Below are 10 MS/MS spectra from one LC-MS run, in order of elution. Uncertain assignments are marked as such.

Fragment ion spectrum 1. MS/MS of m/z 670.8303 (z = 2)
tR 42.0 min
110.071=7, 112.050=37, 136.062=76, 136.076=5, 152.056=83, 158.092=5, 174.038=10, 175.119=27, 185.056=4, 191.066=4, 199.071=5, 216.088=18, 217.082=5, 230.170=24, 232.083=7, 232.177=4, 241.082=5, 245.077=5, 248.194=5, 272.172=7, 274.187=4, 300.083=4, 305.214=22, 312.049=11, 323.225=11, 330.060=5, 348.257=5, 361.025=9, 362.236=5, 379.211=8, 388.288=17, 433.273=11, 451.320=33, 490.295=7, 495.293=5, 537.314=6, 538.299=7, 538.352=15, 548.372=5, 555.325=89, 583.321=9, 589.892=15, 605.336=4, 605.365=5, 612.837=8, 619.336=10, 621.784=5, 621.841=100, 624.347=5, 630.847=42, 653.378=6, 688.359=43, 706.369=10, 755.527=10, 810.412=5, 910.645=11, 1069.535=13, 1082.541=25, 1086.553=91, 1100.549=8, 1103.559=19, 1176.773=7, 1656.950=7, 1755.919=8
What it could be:
1. (+304.21)-QGES(+79.97)PPSVR - very high, 99%
Molecular formula: C47[13C]7H91N14[15N]2O21P | Mass error: +0.2 ppm | Explained intensity: 31% | Cleavages seen: 6 of 8 | Taxon: Mus musculus
Assigned peaks:
110.071=7 "?", 112.050=37 "?", 136.062=76 "?", 136.076=5 "?", 152.056=83 "?", 158.092=5 "y1-NH3", 174.038=10 "?", 175.119=27 "y1", 185.056=4 "?", 191.066=4 "?", 199.071=5 "?", 216.088=18 "?", 217.082=5 "?", 230.170=24 "?", 232.083=7 "?", 232.177=4 "?", 241.082=5 "?", 245.077=5 "?", 248.194=5 "?", 272.172=7 "?", 274.187=4 "y2", 300.083=4 "?", 305.214=22 "tag ion", 312.049=11 "?", 323.225=11 "?", 330.060=5 "?", 348.257=5 "?", 361.025=9 "?", 362.236=5 "?", 379.211=8 "?", 388.288=17 "?", 433.273=11 "b1", 451.320=33 "?", 490.295=7 "b2", 495.293=5 "?", 537.314=6 "y5-H2O", 538.299=7 "y5-NH3", 538.352=15 "?", 548.372=5 "?", 555.325=89 "y5", 583.321=9 "?", 589.892=15 "?", 605.336=4 "?", 605.365=5 "?", 612.837=8 "?", 619.336=10 "b3", 621.784=5 "?", 621.841=100 "parent-H3PO4++", 624.347=5 "y6-H3PO4", 630.847=42 "?", 653.378=6 "?", 688.359=43 "b4-H3PO4", 706.369=10 "?", 755.527=10 "?", 810.412=5 "y8-H3PO4", 910.645=11 "?", 1069.535=13 "?", 1082.541=25 "?", 1086.553=91 "?", 1100.549=8 "?", 1103.559=19 "?", 1176.773=7 "?", 1656.950=7 "?", 1755.919=8 "?"

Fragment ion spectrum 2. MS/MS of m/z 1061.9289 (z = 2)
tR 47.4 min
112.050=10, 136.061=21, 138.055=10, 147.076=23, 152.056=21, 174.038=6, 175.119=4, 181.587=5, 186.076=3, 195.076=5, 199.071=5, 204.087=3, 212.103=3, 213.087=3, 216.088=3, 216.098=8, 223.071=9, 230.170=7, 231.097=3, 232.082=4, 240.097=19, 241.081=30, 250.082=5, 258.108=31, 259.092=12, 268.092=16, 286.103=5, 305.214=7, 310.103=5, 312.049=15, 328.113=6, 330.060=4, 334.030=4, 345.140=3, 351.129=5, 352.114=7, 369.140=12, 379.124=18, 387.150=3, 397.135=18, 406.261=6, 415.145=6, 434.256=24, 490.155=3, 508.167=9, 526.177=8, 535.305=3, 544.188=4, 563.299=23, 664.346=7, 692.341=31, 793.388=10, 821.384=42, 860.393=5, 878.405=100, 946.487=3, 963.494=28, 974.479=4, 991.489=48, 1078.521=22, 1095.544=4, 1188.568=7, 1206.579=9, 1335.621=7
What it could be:
1. (+304.21)-EEEEGISQES(+79.97)SEEEQ - low, 60%
2. (+304.21)-EEEEGISQESS(+79.97)EEEQ - low, 40%
The doubt is over which residue is modified.
Assigned peaks (top candidate):
112.050=10 "?", 136.061=21 "?", 138.055=10 "?", 147.076=23 "y1", 152.056=21 "?", 174.038=6 "?", 175.119=4 "?", 181.587=5 "?", 186.076=3 "?", 195.076=5 "?", 199.071=5 "?", 204.087=3 "?", 212.103=3 "?", 213.087=3 "?", 216.088=3 "?", 216.098=8 "int(SQ)", 223.071=9 "?", 230.170=7 "?", 231.097=3 "?", 232.082=4 "?", 240.097=19 "?", 241.081=30 "?", 250.082=5 "?", 258.108=31 "y2-H2O", 259.092=12 "y2-NH3", 268.092=16 "?", 286.103=5 "?", 305.214=7 "tag ion", 310.103=5 "?", 312.049=15 "?", 328.113=6 "?", 330.060=4 "?", 334.030=4 "?", 345.140=3 "int(SQE)", 351.129=5 "?", 352.114=7 "?", 369.140=12 "?", 379.124=18 "?", 387.150=3 "y3-H2O", 397.135=18 "?", 406.261=6 "a1", 415.145=6 "?", 434.256=24 "b1", 490.155=3 "?", 508.167=9 "?", 526.177=8 "?", 535.305=3 "a2", 544.188=4 "?", 563.299=23 "b2", 664.346=7 "a3", 692.341=31 "b3", 793.388=10 "a4", 821.384=42 "b4", 860.393=5 "b5-H2O", 878.405=100 "b5", 946.487=3 "?", 963.494=28 "a6", 974.479=4 "?", 991.489=48 "b6", 1078.521=22 "b7", 1095.544=4 "?", 1188.568=7 "b8-H2O", 1206.579=9 "b8", 1335.621=7 "b9"

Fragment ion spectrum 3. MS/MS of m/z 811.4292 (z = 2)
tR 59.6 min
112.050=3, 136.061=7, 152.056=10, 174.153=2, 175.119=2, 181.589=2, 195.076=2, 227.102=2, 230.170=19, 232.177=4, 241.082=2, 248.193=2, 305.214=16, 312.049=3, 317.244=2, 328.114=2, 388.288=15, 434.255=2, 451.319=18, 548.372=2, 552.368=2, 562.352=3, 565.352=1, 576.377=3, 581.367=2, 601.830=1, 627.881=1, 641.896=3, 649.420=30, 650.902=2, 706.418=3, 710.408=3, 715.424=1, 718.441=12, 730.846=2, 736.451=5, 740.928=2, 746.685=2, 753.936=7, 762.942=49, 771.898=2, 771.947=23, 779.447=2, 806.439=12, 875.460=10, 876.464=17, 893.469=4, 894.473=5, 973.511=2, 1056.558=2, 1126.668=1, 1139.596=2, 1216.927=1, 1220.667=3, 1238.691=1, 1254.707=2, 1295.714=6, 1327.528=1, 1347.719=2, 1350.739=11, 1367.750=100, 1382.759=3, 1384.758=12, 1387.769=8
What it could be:
1. (+42.01)-AEMK(+304.21)S(+79.97)PTK(+304.21) - very high, 98%
Molecular formula: C55[13C]14H119N12[15N]4O23PS | Mass error: -0.3 ppm | Explained intensity: 21% | Cleavages seen: 4 of 7 | Taxon: Mus musculus
Assigned peaks:
112.050=3 "?", 136.061=7 "?", 152.056=10 "?", 174.153=2 "?", 175.119=2 "?", 181.589=2 "?", 195.076=2 "?", 227.102=2 "?", 230.170=19 "?", 232.177=4 "?", 241.082=2 "?", 248.193=2 "?", 305.214=16 "tag ion", 312.049=3 "?", 317.244=2 "?", 328.114=2 "?", 388.288=15 "?", 434.255=2 "?", 451.319=18 "y1", 548.372=2 "?", 552.368=2 "y2", 562.352=3 "?", 565.352=1 "?", 576.377=3 "?", 581.367=2 "?", 601.830=1 "?", 627.881=1 "?", 641.896=3 "?", 649.420=30 "y3", 650.902=2 "?", 706.418=3 "?", 710.408=3 "?", 715.424=1 "?", 718.441=12 "y4-H3PO4", 730.846=2 "?", 736.451=5 "?", 740.928=2 "?", 746.685=2 "?", 753.936=7 "?", 762.942=49 "?", 771.898=2 "?", 771.947=23 "?", 779.447=2 "?", 806.439=12 "b4", 875.460=10 "b5-H3PO4", 876.464=17 "?", 893.469=4 "?", 894.473=5 "?", 973.511=2 "?", 1056.558=2 "?", 1126.668=1 "?", 1139.596=2 "?", 1216.927=1 "?", 1220.667=3 "?", 1238.691=1 "?", 1254.707=2 "?", 1295.714=6 "?", 1327.528=1 "?", 1347.719=2 "?", 1350.739=11 "?", 1367.750=100 "?", 1382.759=3 "?", 1384.758=12 "?", 1387.769=8 "?"

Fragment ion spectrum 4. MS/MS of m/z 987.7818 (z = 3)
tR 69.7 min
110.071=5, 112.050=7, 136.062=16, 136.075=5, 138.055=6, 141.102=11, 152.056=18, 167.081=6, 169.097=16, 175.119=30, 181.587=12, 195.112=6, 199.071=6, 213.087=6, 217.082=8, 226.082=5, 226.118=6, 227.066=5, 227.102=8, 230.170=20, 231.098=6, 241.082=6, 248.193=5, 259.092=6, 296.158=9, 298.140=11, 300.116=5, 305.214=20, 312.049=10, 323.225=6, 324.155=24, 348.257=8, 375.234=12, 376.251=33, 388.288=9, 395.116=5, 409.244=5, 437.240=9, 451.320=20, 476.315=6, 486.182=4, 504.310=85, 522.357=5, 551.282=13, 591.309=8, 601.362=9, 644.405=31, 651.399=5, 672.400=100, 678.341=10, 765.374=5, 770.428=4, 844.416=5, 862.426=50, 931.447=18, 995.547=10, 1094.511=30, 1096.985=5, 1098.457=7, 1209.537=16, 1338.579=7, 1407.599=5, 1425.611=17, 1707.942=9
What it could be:
1. (+304.21)-AQPAPPELNSESEDYS(+79.97)PSSSETVR - very high, 99%
Molecular formula: C115[13C]7H191N30[15N]2O51P | Mass error: -0.5 ppm | Explained intensity: 73% | Cleavages seen: 11 of 23 | Taxon: Mus musculus
Assigned peaks:
110.071=5 "?", 112.050=7 "?", 136.062=16 "?", 136.075=5 "imm Y", 138.055=6 "?", 141.102=11 "int(PA-CO)", 152.056=18 "?", 167.081=6 "?", 169.097=16 "int(PA)", 175.119=30 "y1", 181.587=12 "?", 195.112=6 "int(PP)", 199.071=6 "int(SE-H2O)", 213.087=6 "int(ET-H2O)", 217.082=8 "int(SE)", 226.082=5 "?", 226.118=6 "int(QP)", 227.066=5 "?", 227.102=8 "int(PE)", 230.170=20 "?", 231.098=6 "int(ET)", 241.082=6 "?", 248.193=5 "?", 259.092=6 "?", 296.158=9 "y5++", 298.140=11 "?", 300.116=5 "?", 305.214=20 "tag ion", 312.049=10 "?", 323.225=6 "?", 324.155=24 "int(PPE)", 348.257=8 "a1", 375.234=12 "y3", 376.251=33 "b1", 388.288=9 "?", 395.116=5 "?", 409.244=5 "?", 437.240=9 "int(PPEL)", 451.320=20 "?", 476.315=6 "a2", 486.182=4 "?", 504.310=85 "b2", 522.357=5 "?", 551.282=13 "int(PPELN)", 591.309=8 "y5", 601.362=9 "b3", 644.405=31 "a4", 651.399=5 "?", 672.400=100 "b4", 678.341=10 "y6", 765.374=5 "y7", 770.428=4 "?", 844.416=5 "y8-H2O", 862.426=50 "y8", 931.447=18 "y9-H3PO4", 995.547=10 "b7", 1094.511=30 "y10-H3PO4", 1096.985=5 "?", 1098.457=7 "?", 1209.537=16 "y11-H3PO4", 1338.579=7 "y12-H3PO4", 1407.599=5 "?", 1425.611=17 "y13-H3PO4", 1707.942=9 "?"

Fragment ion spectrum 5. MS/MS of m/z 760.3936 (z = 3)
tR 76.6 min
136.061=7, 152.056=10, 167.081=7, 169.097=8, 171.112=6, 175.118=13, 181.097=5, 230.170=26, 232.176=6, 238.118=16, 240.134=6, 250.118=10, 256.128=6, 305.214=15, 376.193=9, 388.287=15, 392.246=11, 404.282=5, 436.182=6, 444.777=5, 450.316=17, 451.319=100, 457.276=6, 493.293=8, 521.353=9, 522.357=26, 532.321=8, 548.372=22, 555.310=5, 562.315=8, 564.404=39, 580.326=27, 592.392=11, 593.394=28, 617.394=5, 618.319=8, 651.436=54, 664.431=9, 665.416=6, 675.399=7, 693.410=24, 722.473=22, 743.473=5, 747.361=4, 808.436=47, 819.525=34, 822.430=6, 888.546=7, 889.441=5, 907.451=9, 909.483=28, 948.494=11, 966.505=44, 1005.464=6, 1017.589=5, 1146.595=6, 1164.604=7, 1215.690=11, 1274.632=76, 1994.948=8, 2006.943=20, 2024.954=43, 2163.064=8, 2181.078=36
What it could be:
1. (+304.21)-STSIDTGPTES(+79.97)PASLK(+304.21) - very high, 99%
Molecular formula: C82[13C]14H162N19[15N]4O37P | Mass error: -0.0 ppm | Explained intensity: 52% | Cleavages seen: 13 of 15 | Taxon: Mus musculus
Assigned peaks:
136.061=7 "?", 152.056=10 "?", 167.081=7 "?", 169.097=8 "int(PA)", 171.112=6 "?", 175.118=13 "?", 181.097=5 "?", 230.170=26 "?", 232.176=6 "?", 238.118=16 "int(TGP-H2O)", 240.134=6 "?", 250.118=10 "?", 256.128=6 "int(TGP)", 305.214=15 "tag ion", 376.193=9 "?", 388.287=15 "?", 392.246=11 "b1", 404.282=5 "?", 436.182=6 "?", 444.777=5 "y6-H3PO4++", 450.316=17 "?", 451.319=100 "y1", 457.276=6 "?", 493.293=8 "b2", 521.353=9 "?", 522.357=26 "?", 532.321=8 "?", 548.372=22 "?", 555.310=5 "?", 562.315=8 "b3-H2O", 564.404=39 "y2", 580.326=27 "b3", 592.392=11 "?", 593.394=28 "?", 617.394=5 "?", 618.319=8 "?", 651.436=54 "y3", 664.431=9 "?", 665.416=6 "a4", 675.399=7 "b4-H2O", 693.410=24 "b4", 722.473=22 "y4", 743.473=5 "?", 747.361=4 "?", 808.436=47 "b5", 819.525=34 "y5", 822.430=6 "?", 888.546=7 "y6-H3PO4", 889.441=5 "?", 907.451=9 "?", 909.483=28 "b6", 948.494=11 "b7-H2O", 966.505=44 "b7", 1005.464=6 "?", 1017.589=5 "y7-H3PO4", 1146.595=6 "b9-H2O", 1164.604=7 "b9", 1215.690=11 "y9-H3PO4", 1274.632=76 "?", 1994.948=8 "?", 2006.943=20 "?", 2024.954=43 "?", 2163.064=8 "?", 2181.078=36 "?"

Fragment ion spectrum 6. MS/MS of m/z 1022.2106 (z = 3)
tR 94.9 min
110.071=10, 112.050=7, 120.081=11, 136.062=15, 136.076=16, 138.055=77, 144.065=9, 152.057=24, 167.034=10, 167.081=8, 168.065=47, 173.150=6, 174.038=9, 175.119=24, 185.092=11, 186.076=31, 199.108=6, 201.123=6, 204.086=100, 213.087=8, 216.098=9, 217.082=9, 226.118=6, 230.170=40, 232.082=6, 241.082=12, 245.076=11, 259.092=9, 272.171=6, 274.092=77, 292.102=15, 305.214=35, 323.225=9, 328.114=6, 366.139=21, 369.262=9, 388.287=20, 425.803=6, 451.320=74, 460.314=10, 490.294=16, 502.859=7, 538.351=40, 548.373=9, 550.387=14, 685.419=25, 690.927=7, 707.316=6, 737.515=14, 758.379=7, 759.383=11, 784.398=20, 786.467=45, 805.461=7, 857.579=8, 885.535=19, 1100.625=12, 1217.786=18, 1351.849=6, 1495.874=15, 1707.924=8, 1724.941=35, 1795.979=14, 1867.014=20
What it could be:
1. (+304.21)-K(+304.21)LS(+79.97)IGQYDNDAASQVTFSK(+304.21) - very high, 99%
Molecular formula: C114[13C]21H218N27[15N]6O44P | Mass error: +0.0 ppm | Explained intensity: 36% | Cleavages seen: 8 of 18 | Taxon: Mus musculus
Assigned peaks:
110.071=10 "?", 112.050=7 "?", 120.081=11 "imm F", 136.062=15 "?", 136.076=16 "imm Y", 138.055=77 "?", 144.065=9 "?", 152.057=24 "?", 167.034=10 "?", 167.081=8 "?", 168.065=47 "?", 173.150=6 "?", 174.038=9 "?", 175.119=24 "?", 185.092=11 "?", 186.076=31 "?", 199.108=6 "?", 201.123=6 "?", 204.086=100 "?", 213.087=8 "?", 216.098=9 "?", 217.082=9 "?", 226.118=6 "?", 230.170=40 "?", 232.082=6 "?", 241.082=12 "?", 245.076=11 "?", 259.092=9 "?", 272.171=6 "?", 274.092=77 "?", 292.102=15 "?", 305.214=35 "tag ion", 323.225=9 "?", 328.114=6 "?", 366.139=21 "?", 369.262=9 "b1++", 388.287=20 "?", 425.803=6 "b2++", 451.320=74 "y1", 460.314=10 "b3-H3PO4++", 490.294=16 "?", 502.859=7 "?", 538.351=40 "y2", 548.373=9 "?", 550.387=14 "?", 685.419=25 "y3", 690.927=7 "b7-H3PO4++", 707.316=6 "?", 737.515=14 "b1", 758.379=7 "?", 759.383=11 "?", 784.398=20 "?", 786.467=45 "y4", 805.461=7 "b9-H3PO4++", 857.579=8 "?", 885.535=19 "y5", 1100.625=12 "y7", 1217.786=18 "b6-H3PO4", 1351.849=6 "?", 1495.874=15 "b8-H3PO4", 1707.924=8 "?", 1724.941=35 "b10-H3PO4", 1795.979=14 "b11-H3PO4", 1867.014=20 "b12-H3PO4"

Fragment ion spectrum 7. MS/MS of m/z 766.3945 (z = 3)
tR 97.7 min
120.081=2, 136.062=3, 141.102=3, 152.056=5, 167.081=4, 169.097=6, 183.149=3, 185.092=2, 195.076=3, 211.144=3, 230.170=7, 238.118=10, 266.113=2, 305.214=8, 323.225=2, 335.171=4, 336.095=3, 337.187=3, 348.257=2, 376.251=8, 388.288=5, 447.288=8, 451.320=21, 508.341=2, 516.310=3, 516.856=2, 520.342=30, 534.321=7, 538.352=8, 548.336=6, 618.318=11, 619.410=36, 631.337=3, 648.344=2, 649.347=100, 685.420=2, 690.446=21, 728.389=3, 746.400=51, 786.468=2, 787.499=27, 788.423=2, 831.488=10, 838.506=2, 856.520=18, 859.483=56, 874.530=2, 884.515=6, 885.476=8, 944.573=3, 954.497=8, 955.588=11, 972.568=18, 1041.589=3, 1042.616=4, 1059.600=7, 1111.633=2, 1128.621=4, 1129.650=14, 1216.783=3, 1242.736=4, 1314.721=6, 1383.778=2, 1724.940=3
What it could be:
1. (+304.21)-AASDPLLSS(+79.97)VSPAVS(+79.97)K(+304.21) - low, 50%
2. (+304.21)-AASDPLLSSVS(+79.97)PAVS(+79.97)K(+304.21) - low, 45%
The doubt is over which residue is modified.
Taxon: Mus musculus
Assigned peaks (top candidate):
120.081=2 "?", 136.062=3 "?", 141.102=3 "int(PA-CO)", 152.056=5 "?", 167.081=4 "int(SP-H2O)", 169.097=6 "int(PA)", 183.149=3 "int(PL-CO)", 185.092=2 "int(SP)", 195.076=3 "?", 211.144=3 "int(PL)", 230.170=7 "?", 238.118=10 "?", 266.113=2 "?", 305.214=8 "tag ion", 323.225=2 "?", 335.171=4 "?", 336.095=3 "?", 337.187=3 "?", 348.257=2 "a1", 376.251=8 "b1", 388.288=5 "?", 447.288=8 "b2", 451.320=21 "y1", 508.341=2 "?", 516.310=3 "b3-H2O", 516.856=2 "?", 520.342=30 "y2-H3PO4", 534.321=7 "b3", 538.352=8 "?", 548.336=6 "?", 618.318=11 "y2", 619.410=36 "y3-H3PO4", 631.337=3 "b4-H2O", 648.344=2 "?", 649.347=100 "b4", 685.420=2 "?", 690.446=21 "y4-H3PO4", 728.389=3 "b5-H2O", 746.400=51 "b5", 786.468=2 "?", 787.499=27 "y5-H3PO4", 788.423=2 "y4", 831.488=10 "a6", 838.506=2 "?", 856.520=18 "?", 859.483=56 "b6", 874.530=2 "y6-H3PO4", 884.515=6 "?", 885.476=8 "y5", 944.573=3 "a7", 954.497=8 "y6-H2O", 955.588=11 "?", 972.568=18 "b7", 1041.589=3 "b8-H2O", 1042.616=4 "?", 1059.600=7 "b8", 1111.633=2 "?", 1128.621=4 "b9-H3PO4", 1129.650=14 "?", 1216.783=3 "?", 1242.736=4 "?", 1314.721=6 "b11-H3PO4", 1383.778=2 "?", 1724.940=3 "?"

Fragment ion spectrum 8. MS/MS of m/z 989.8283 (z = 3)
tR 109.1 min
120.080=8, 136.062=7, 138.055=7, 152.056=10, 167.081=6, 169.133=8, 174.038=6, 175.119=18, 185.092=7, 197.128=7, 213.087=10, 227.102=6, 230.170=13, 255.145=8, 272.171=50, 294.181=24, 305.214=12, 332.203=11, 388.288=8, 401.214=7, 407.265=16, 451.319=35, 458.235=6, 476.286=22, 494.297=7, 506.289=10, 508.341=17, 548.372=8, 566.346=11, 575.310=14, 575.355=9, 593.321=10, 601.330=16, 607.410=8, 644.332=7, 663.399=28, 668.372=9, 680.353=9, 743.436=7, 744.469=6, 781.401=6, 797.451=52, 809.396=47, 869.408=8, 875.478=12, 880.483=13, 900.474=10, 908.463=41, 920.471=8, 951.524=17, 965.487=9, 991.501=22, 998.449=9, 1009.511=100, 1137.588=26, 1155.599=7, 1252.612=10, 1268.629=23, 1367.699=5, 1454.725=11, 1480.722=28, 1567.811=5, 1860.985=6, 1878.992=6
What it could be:
1. (+304.21)-SNSSEVTPPVLSVMGEAT(+79.97)PVSIEPR - very high, 99%
Molecular formula: C118[13C]7H209N30[15N]2O46PS | Mass error: -0.1 ppm | Explained intensity: 62% | Cleavages seen: 11 of 24 | Taxon: Mus musculus
Assigned peaks:
120.080=8 "?", 136.062=7 "?", 138.055=7 "?", 152.056=10 "?", 167.081=6 "?", 169.133=8 "int(PV-CO)", 174.038=6 "?", 175.119=18 "y1", 185.092=7 "?", 197.128=7 "int(PV)", 213.087=10 "?", 227.102=6 "int(EP)", 230.170=13 "?", 255.145=8 "y2-NH3", 272.171=50 "y2", 294.181=24 "int(PPV)", 305.214=12 "tag ion", 332.203=11 "?", 388.288=8 "?", 401.214=7 "y3", 407.265=16 "int(PPVL)", 451.319=35 "?", 458.235=6 "?", 476.286=22 "?", 494.297=7 "int(PPVLS)", 506.289=10 "b2", 508.341=17 "?", 548.372=8 "?", 566.346=11 "?", 575.310=14 "b3-H2O", 575.355=9 "?", 593.321=10 "b3", 601.330=16 "y5", 607.410=8 "?", 644.332=7 "?", 663.399=28 "?", 668.372=9 "?", 680.353=9 "b4", 743.436=7 "?", 744.469=6 "?", 781.401=6 "a5", 797.451=52 "y7", 809.396=47 "b5", 869.408=8 "?", 875.478=12 "?", 880.483=13 "y8-H3PO4", 900.474=10 "?", 908.463=41 "b6", 920.471=8 "?", 951.524=17 "y9-H3PO4", 965.487=9 "?", 991.501=22 "b7-H2O", 998.449=9 "?", 1009.511=100 "b7", 1137.588=26 "y11-H3PO4", 1155.599=7 "?", 1252.612=10 "?", 1268.629=23 "y12-H3PO4", 1367.699=5 "y13-H3PO4", 1454.725=11 "y14-H3PO4", 1480.722=28 "?", 1567.811=5 "y15-H3PO4", 1860.985=6 "y18-H3PO4", 1878.992=6 "?"

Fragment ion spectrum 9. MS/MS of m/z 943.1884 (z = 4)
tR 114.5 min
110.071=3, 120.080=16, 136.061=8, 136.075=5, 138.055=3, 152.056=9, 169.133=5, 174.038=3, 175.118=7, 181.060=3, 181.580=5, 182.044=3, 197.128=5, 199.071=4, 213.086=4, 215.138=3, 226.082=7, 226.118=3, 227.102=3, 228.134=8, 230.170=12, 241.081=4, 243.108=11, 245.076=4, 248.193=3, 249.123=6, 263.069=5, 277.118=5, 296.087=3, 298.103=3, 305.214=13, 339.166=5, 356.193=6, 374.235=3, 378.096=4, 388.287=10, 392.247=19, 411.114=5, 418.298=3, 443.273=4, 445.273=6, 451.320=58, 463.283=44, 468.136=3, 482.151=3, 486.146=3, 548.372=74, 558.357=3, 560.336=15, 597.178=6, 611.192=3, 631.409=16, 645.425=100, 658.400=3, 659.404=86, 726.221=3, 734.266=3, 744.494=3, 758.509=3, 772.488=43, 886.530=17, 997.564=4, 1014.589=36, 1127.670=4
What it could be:
1. (+304.21)-SAPVLNQIFEEGES(+79.97)DDEFDM(+15.99)DENLPPK(+304.21) - high, 90%
Molecular formula: C148[13C]14H248N33[15N]4O61PS | Mass error: -0.2 ppm | Explained intensity: 80% | Cleavages seen: 12 of 26 | Taxon: Mus musculus
Assigned peaks:
110.071=3 "?", 120.080=16 "imm F", 136.061=8 "?", 136.075=5 "?", 138.055=3 "?", 152.056=9 "?", 169.133=5 "int(PV-CO)", 174.038=3 "?", 175.118=7 "?", 181.060=3 "?", 181.580=5 "?", 182.044=3 "?", 197.128=5 "int(PV)", 199.071=4 "?", 213.086=4 "?", 215.138=3 "?", 226.082=7 "?", 226.118=3 "?", 227.102=3 "?", 228.134=8 "int(LN)", 230.170=12 "?", 241.081=4 "?", 243.108=11 "int(NQ)", 245.076=4 "int(DE)", 248.193=3 "?", 249.123=6 "int(FE-CO)", 263.069=5 "int(DM(+15.99))", 277.118=5 "int(FE)", 296.087=3 "?", 298.103=3 "?", 305.214=13 "tag ion", 339.166=5 "?", 356.193=6 "int(LNQ)", 374.235=3 "?", 378.096=4 "int(DM(+15.99)D)", 388.287=10 "?", 392.247=19 "b1", 411.114=5 "?", 418.298=3 "?", 443.273=4 "?", 445.273=6 "b2-H2O", 451.320=58 "y1", 463.283=44 "b2", 468.136=3 "?", 482.151=3 "?", 486.146=3 "?", 548.372=74 "y2", 558.357=3 "?", 560.336=15 "b3", 597.178=6 "?", 611.192=3 "?", 631.409=16 "a4", 645.425=100 "y3", 658.400=3 "?", 659.404=86 "b4", 726.221=3 "?", 734.266=3 "?", 744.494=3 "a5", 758.509=3 "y4", 772.488=43 "b5", 886.530=17 "b6", 997.564=4 "b7-NH3", 1014.589=36 "b7", 1127.670=4 "b8"

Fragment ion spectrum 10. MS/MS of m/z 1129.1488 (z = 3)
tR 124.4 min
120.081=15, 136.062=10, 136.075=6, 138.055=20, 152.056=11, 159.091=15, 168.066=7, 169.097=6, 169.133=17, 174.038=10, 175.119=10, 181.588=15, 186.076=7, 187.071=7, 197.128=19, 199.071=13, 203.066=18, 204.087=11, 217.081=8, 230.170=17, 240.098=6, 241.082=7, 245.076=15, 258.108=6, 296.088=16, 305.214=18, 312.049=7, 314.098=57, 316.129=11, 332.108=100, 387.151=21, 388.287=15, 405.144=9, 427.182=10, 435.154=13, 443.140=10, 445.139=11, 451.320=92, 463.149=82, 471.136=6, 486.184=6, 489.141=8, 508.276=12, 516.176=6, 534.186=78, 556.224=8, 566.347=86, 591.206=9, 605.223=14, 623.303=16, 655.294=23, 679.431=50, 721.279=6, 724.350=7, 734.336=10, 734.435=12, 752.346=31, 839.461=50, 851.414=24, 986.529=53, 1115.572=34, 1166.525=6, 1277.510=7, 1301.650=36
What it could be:
1. (+42.01)-SSDMAADES(+79.97)EAPVLSEDEVWEFC(+57.02)LDK(+304.21) - low, 55%
2. (+42.01)-SSDMAADESEAPVLS(+79.97)EDEVWEFC(+57.02)LDK(+304.21) - very low, 35%
The doubt is over which residue is modified.
Taxon: Mus musculus
Assigned peaks (top candidate):
120.081=15 "imm F", 136.062=10 "?", 136.075=6 "?", 138.055=20 "?", 152.056=11 "?", 159.091=15 "imm W", 168.066=7 "?", 169.097=6 "int(AP)", 169.133=17 "int(PV-CO)", 174.038=10 "?", 175.119=10 "?", 181.588=15 "?", 186.076=7 "?", 187.071=7 "int(AD)", 197.128=19 "int(PV)", 199.071=13 "b2-H2O", 203.066=18 "int(SD)", 204.087=11 "?", 217.081=8 "b2", 230.170=17 "?", 240.098=6 "?", 241.082=7 "?", 245.076=15 "int(DE)", 258.108=6 "int(AAD)", 296.088=16 "?", 305.214=18 "tag ion", 312.049=7 "?", 314.098=57 "b3-H2O", 316.129=11 "int(WE)", 332.108=100 "b3", 387.151=21 "int(AADE)", 388.287=15 "?", 405.144=9 "int(SDMA)", 427.182=10 "?", 435.154=13 "a4", 443.140=10 "?", 445.139=11 "b4-H2O", 451.320=92 "y1", 463.149=82 "b4", 471.136=6 "?", 486.184=6 "?", 489.141=8 "?", 508.276=12 "?", 516.176=6 "b5-H2O", 534.186=78 "b5", 556.224=8 "?", 566.347=86 "y2", 591.206=9 "?", 605.223=14 "b6", 623.303=16 "?", 655.294=23 "?", 679.431=50 "y3", 721.279=6 "?", 724.350=7 "?", 734.336=10 "?", 734.435=12 "?", 752.346=31 "?", 839.461=50 "y4", 851.414=24 "?", 986.529=53 "y5", 1115.572=34 "y6", 1166.525=6 "?", 1277.510=7 "?", 1301.650=36 "y7"

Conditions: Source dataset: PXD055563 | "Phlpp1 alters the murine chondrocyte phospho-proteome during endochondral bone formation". Taxon: Mus musculus. Sample details: material: chondrocytes; extract: phosphopeptide enriched (Fe-NTA); fraction: 06. The proteins underwent trypsin digestion. Mass spectrometer: Orbitrap Fusion Lumos.